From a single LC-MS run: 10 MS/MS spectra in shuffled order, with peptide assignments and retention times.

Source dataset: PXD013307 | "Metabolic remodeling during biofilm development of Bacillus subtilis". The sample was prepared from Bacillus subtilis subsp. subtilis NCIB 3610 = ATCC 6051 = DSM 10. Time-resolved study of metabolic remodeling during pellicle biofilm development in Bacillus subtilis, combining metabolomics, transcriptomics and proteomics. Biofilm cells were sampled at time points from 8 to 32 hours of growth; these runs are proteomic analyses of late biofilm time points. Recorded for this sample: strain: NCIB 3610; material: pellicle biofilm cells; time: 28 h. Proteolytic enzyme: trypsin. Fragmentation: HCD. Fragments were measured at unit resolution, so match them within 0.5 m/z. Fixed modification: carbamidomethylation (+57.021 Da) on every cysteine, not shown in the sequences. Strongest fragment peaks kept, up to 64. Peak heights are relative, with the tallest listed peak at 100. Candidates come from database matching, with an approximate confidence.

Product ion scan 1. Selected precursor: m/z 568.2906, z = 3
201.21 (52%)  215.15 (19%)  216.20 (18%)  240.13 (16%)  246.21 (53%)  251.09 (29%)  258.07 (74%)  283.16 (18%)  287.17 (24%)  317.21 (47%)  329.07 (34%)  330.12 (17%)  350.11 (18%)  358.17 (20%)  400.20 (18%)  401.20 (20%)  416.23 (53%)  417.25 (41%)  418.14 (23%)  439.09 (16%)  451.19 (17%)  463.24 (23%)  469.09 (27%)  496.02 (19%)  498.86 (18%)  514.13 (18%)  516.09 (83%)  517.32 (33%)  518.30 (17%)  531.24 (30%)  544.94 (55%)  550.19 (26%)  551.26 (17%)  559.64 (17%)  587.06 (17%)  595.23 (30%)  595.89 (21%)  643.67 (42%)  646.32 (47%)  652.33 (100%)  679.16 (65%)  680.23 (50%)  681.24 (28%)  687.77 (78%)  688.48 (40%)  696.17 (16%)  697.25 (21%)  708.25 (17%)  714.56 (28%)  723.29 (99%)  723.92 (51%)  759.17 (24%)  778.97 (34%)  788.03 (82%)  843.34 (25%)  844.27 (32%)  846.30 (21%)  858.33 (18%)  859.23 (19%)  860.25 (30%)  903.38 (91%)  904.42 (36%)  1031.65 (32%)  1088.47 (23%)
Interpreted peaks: [(246.21, "y2"), (317.21, "y3"), (416.23, "y4"), (531.24, "y5"), (646.32, "y6"), (846.30, "y8"), (903.38, "y9"), (1031.65, "y10"), (516.09, "y10^2+"), (1088.47, "y11"), (544.94, "y11^2+"), (595.23, "y12^2+"), (652.33, "y13^2+"), (687.77, "y14^2+"), (723.29, "y15^2+"), (788.03, "y16^2+"), (258.07, "b3"), (329.07, "b4"), (400.20, "b5"), (514.13, "b6"), (401.20, "b9^2+"), (778.97, "b17^2+"), (240.13, "b3-H2O"), (587.06, "b13^2+ or y12-NH3^2+"), (904.42, "y9 M+1")]
Sequence: GAEAANTGKGSLDDVAVK, 0.99
RT: 24.6 min

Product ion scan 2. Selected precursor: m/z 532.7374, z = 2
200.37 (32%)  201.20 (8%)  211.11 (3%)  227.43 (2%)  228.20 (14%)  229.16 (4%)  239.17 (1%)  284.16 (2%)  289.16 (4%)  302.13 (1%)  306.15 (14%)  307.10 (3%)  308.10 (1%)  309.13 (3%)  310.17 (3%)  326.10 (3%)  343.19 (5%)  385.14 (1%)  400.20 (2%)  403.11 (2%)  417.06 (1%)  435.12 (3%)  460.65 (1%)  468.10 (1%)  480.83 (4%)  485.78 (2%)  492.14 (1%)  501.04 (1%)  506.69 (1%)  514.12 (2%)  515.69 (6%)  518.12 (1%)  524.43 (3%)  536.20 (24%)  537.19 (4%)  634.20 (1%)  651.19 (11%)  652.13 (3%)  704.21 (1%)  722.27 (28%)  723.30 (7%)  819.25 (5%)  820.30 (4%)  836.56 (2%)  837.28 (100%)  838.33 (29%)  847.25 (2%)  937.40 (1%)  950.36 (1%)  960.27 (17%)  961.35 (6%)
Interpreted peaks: [(306.15, "y2"), (435.12, "y3"), (536.20, "y4"), (651.19, "y5"), (722.27, "y6"), (837.28, "y7"), (228.20, "b2"), (343.19, "b3"), (289.16, "y2-NH3"), (819.25, "y7-H2O"), (211.11, "b2-NH3"), (326.10, "b3-NH3"), (537.19, "y4 M+1"), (652.13, "y5 M+1"), (723.30, "y6 M+1"), (838.33, "y7 M+1")]
Sequence: NIDADTEMR, 0.99
RT: 22.4 min

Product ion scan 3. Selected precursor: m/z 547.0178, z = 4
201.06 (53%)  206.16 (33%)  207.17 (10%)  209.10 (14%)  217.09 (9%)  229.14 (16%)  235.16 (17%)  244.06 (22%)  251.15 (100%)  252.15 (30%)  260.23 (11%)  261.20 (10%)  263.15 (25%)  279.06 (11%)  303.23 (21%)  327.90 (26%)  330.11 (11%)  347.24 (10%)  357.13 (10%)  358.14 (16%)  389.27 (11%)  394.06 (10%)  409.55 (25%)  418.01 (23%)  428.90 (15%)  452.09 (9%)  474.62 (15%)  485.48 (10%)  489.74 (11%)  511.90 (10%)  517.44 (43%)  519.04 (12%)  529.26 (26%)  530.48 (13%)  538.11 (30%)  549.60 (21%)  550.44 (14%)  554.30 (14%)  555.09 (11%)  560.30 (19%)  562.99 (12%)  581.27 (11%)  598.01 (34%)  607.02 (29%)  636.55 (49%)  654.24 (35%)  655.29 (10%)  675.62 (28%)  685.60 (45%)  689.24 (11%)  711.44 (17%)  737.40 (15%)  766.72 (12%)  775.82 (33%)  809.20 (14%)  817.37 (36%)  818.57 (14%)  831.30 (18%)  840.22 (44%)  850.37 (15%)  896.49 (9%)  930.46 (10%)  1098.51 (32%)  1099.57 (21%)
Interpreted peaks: [(303.23, "y2"), (418.01, "y3"), (654.24, "y5"), (817.37, "y6"), (930.46, "y7"), (1098.51, "y9"), (607.02, "y10^2+"), (775.82, "y13^2+"), (840.22, "y14^2+"), (896.49, "y15^2+"), (636.55, "y16^3+"), (685.60, "y17^3+"), (279.06, "b2"), (394.06, "b3"), (251.15, "a2"), (517.44, "y4 or y13^3+"), (598.01, "y15^3+ or y10-H2O^2+"), (675.62, "y11^2+ or b12-H2O^2+"), (655.29, "y5 M+1"), (1099.57, "y9 M+1")]
Sequence: MFDIEEAHNPAIYHVDRK, 0.99
RT: 34.2 min

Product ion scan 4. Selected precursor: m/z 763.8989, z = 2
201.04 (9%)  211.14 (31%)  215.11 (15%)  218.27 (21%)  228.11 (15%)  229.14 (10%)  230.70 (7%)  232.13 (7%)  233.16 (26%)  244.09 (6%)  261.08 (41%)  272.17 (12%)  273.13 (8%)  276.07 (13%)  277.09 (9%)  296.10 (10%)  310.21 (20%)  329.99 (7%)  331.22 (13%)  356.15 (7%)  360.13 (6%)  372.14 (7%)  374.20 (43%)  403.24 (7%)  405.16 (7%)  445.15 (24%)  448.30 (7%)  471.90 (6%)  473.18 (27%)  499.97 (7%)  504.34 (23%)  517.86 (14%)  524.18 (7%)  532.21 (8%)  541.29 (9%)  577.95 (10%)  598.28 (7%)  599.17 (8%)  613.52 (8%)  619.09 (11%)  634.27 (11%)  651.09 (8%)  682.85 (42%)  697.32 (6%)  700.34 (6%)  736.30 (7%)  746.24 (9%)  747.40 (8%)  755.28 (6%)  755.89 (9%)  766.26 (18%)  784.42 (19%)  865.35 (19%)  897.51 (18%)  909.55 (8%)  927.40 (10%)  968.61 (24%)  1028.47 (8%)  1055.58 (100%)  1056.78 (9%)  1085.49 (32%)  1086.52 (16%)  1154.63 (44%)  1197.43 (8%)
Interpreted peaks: [(276.07, "y2"), (405.16, "y3"), (504.34, "y4"), (766.26, "y6"), (865.35, "y7"), (1028.47, "y8"), (1085.49, "y9"), (215.11, "b2"), (598.28, "y10-H2O^2+"), (296.10, "b3-H2O"), (634.27, "a6"), (1086.52, "y9 M+1")]
Sequence: ITVQGYVFDVETR, 0.99
RT: 46.0 min

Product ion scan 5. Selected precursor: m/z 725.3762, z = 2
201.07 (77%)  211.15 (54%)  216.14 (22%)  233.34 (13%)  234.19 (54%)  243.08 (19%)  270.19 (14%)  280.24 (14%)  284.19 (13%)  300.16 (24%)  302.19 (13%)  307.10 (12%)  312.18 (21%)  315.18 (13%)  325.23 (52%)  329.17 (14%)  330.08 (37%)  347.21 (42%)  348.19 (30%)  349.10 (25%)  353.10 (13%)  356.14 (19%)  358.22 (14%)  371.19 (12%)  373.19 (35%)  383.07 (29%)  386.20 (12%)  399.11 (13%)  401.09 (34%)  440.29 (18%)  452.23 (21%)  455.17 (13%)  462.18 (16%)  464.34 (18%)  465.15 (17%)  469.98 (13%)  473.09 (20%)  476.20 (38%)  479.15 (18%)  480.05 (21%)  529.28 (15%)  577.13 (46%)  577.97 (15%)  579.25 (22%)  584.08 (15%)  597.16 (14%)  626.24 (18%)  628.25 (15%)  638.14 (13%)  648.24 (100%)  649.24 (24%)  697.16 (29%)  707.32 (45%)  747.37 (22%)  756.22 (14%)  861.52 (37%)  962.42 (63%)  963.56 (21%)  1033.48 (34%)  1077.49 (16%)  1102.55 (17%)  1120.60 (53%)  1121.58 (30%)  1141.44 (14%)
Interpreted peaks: [(234.19, "y2"), (347.21, "y3"), (476.20, "y4"), (577.13, "y5"), (648.24, "y6"), (747.37, "y7"), (861.52, "y8"), (962.42, "y9"), (1033.48, "y10"), (1120.60, "y11"), (201.07, "b2"), (330.08, "b3"), (329.17, "y3-H2O"), (1102.55, "y11-H2O"), (312.18, "b3-H2O"), (399.11, "b4-H2O"), (302.19, "a3"), (577.97, "y5 M+1"), (649.24, "y6 M+1"), (963.56, "y9 M+1"), (1121.58, "y11 M+1")]
Sequence: SIESATNVATELSK, 0.99
RT: 35.5 min

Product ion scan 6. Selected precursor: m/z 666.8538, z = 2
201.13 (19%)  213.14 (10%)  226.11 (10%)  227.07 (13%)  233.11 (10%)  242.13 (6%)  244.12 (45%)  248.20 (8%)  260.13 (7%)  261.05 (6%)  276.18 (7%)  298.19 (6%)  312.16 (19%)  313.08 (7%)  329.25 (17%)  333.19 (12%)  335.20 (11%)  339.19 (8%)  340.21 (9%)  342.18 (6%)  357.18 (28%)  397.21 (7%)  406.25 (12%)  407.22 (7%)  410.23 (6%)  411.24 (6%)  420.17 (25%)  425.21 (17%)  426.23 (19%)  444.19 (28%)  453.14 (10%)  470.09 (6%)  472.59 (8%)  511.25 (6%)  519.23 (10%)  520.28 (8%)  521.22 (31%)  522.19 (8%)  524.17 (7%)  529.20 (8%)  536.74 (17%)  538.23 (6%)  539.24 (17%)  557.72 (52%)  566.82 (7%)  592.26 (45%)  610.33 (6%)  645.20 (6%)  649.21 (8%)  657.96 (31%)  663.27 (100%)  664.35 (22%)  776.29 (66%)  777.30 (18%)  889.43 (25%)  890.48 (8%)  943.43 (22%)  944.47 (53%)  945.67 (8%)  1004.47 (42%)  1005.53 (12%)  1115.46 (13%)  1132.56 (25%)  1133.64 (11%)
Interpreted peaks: [(276.18, "y2"), (333.19, "y3"), (420.17, "y4"), (521.22, "y5"), (592.26, "y6"), (663.27, "y7"), (776.29, "y8"), (889.43, "y9"), (1004.47, "y10"), (1132.56, "y11"), (566.82, "y11^2+"), (201.13, "b2"), (329.25, "b3"), (444.19, "b4"), (645.20, "y7-H2O"), (557.72, "y11-H2O^2+"), (312.16, "b3-NH3"), (426.23, "b4-H2O"), (539.24, "b5-H2O"), (529.20, "a5"), (657.96, "p-H2O^2+"), (522.19, "y5 M+1"), (664.35, "y7 M+1"), (777.30, "y8 M+1"), (890.48, "y9 M+1"), (1005.53, "y10 M+1"), (1133.64, "y11 M+1")]
Sequence: SIQDLIAATSGEK, 0.99
RT: 42.8 min

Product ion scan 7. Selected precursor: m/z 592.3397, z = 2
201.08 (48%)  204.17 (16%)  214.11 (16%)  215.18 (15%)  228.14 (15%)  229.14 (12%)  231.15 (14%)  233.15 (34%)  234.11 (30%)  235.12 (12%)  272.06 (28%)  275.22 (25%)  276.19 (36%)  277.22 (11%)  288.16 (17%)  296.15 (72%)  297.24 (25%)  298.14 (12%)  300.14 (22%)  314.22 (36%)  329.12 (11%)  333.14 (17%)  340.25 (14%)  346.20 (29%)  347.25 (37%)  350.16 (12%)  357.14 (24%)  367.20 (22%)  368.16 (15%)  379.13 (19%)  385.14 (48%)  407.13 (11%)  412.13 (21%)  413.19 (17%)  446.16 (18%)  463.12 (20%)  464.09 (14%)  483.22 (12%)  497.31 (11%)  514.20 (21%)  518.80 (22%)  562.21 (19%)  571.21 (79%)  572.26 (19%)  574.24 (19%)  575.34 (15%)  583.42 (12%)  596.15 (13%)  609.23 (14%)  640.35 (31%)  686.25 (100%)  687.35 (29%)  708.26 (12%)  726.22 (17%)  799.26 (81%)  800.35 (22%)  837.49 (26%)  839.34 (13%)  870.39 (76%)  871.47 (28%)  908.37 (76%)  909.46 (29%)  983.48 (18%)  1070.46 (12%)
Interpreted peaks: [(204.17, "y2"), (275.22, "y3"), (346.20, "y4"), (514.20, "y6"), (571.21, "y7"), (686.25, "y8"), (799.26, "y9"), (870.39, "y10"), (983.48, "y11"), (1070.46, "y12"), (201.08, "b2"), (314.22, "b3"), (385.14, "b4"), (329.12, "y4-NH3"), (296.15, "b3-H2O"), (367.20, "b4-H2O"), (357.14, "a4"), (583.42, "p-H2O^2+"), (572.26, "y7 M+1"), (687.35, "y8 M+1"), (800.35, "y9 M+1"), (871.47, "y10 M+1")]
Sequence: LSIAIDGPAAAGK, 0.99
RT: 37.0 min

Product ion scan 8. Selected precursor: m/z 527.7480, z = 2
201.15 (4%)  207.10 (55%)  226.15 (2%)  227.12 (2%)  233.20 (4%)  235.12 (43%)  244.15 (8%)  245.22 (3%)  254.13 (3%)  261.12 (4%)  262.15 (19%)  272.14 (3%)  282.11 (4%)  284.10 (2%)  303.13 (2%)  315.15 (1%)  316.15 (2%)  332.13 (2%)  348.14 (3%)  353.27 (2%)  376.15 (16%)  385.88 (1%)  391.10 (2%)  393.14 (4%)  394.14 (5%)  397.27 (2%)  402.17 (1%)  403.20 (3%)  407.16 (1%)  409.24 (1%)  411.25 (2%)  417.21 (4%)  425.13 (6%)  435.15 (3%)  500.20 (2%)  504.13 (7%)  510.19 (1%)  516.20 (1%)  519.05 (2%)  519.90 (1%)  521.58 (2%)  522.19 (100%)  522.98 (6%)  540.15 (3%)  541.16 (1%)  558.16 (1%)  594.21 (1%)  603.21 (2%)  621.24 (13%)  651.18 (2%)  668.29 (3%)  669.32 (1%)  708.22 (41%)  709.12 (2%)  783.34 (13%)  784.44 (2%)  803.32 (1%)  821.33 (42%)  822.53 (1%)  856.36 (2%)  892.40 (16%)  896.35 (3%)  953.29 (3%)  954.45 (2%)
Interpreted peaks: [(262.15, "y2"), (393.14, "y3"), (540.15, "y4"), (668.29, "y5"), (783.34, "y6"), (896.35, "y7"), (272.14, "b3"), (376.15, "y3-NH3"), (522.19, "y4-H2O"), (651.18, "y5-NH3"), (254.13, "b3-H2O"), (541.16, "y4 M+1"), (669.32, "y5 M+1"), (784.44, "y6 M+1")]
Sequence: TGIDQFMDK, 0.99
RT: 34.5 min

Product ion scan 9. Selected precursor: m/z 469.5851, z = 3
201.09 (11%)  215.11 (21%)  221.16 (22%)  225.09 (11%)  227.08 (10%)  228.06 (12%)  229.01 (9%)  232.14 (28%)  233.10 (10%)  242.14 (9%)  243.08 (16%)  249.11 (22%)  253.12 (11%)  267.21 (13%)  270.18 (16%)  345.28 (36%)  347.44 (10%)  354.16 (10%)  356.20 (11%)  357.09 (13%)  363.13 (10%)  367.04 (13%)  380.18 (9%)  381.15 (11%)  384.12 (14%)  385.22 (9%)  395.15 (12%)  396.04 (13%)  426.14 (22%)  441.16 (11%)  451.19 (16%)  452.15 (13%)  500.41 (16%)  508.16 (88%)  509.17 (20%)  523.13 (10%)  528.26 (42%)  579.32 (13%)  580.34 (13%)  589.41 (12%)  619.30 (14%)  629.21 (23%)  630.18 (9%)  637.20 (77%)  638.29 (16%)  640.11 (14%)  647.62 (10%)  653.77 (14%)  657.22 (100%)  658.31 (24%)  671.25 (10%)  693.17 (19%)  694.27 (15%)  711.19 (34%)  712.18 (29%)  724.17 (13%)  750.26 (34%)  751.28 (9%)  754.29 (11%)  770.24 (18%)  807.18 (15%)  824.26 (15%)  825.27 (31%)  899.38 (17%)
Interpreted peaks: [(232.14, "y2"), (345.28, "y3"), (508.16, "y4"), (637.20, "y5"), (750.26, "y6"), (270.18, "b2"), (357.09, "b3"), (528.26, "b5"), (657.22, "b6"), (770.24, "b7"), (899.38, "b8"), (253.12, "b2-NH3"), (242.14, "a2"), (509.17, "y4 M+1"), (638.29, "y5 M+1"), (658.31, "b6 M+1"), (751.28, "y6 M+1")]
Sequence: RLSNGELEYLGR, 0.99
RT: 31.2 min

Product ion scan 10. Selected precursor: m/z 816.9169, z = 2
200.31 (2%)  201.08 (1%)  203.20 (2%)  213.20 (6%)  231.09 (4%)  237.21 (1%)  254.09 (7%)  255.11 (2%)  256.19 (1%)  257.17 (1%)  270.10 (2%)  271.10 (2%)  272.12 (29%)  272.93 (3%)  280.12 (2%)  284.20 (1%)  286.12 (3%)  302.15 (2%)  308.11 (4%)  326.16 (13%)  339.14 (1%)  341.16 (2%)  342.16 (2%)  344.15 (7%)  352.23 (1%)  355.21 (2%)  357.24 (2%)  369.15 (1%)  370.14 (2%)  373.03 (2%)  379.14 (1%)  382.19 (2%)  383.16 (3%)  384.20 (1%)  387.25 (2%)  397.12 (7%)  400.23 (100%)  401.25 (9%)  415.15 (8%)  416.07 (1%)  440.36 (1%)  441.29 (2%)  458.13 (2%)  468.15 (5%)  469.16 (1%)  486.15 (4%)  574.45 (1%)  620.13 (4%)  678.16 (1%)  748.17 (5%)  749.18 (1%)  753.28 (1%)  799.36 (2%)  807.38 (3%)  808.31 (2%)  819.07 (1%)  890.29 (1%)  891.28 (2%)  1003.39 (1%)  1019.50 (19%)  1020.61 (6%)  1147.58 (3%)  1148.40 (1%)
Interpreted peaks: [(400.23, "y3"), (807.38, "y6"), (1019.50, "y8"), (1147.58, "y9"), (231.09, "b2"), (344.15, "b3"), (415.15, "b4"), (486.15, "b5"), (286.12, "y2-NH3"), (383.16, "y3-NH3"), (213.20, "b2-H2O"), (326.16, "b3-H2O"), (397.12, "b4-H2O"), (468.15, "b5-H2O"), (384.20, "y3-NH3 M+1"), (401.25, "y3 M+1"), (416.07, "b4 M+1"), (469.16, "b5-H2O M+1"), (1020.61, "y8 M+1"), (1148.40, "y9 M+1")]
Sequence: ETLAAKPDEYDPRK, 0.99
RT: 22.4 min